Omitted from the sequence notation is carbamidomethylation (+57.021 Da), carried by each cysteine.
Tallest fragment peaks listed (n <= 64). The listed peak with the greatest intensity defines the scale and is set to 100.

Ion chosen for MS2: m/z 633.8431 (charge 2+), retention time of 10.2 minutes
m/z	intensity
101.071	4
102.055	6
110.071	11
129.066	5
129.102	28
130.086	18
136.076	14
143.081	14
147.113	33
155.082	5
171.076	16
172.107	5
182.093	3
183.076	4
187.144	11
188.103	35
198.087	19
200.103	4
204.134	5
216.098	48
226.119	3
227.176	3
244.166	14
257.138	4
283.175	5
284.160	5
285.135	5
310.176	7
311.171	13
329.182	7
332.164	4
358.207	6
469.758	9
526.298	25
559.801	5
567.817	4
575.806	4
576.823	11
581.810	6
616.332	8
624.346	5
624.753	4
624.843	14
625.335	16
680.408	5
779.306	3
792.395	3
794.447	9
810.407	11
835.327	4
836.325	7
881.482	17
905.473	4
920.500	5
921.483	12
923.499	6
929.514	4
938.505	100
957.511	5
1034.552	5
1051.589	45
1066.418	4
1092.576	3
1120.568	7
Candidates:
- NTLGSNTRLYK: very high, 99%
Modified residues: none
Explained intensity: 70%
Bonds covered: 8 of 10
Residues whose order the peaks leave open: T7-L9
Fragment ions:
y1-H2O 129.102
y1-NH3 130.086
Y immonium 136.076
y1 147.113
a2 188.103
b2-H2O 198.087
b2 216.098
y2 310.176
b3-H2O 311.171
b3 329.182
y8(2+) 469.758
y9(2+) 526.298
y10-H2O(2+) 567.817
y10(2+) 576.823
precursor-H2O(2+) 624.843
precursor-NH3(2+) 625.335
y5 680.408
y6 794.447
y7 881.482
y8-H2O 920.500
y8-NH3 921.483
a9 929.514
y8 938.505
b9 957.511
y9 1051.589
a10 1092.576
b10 1120.568

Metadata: The sample is from Homo sapiens. The sample: method: Q Exactive, LC-MS/MS. Fragmentation | HCD.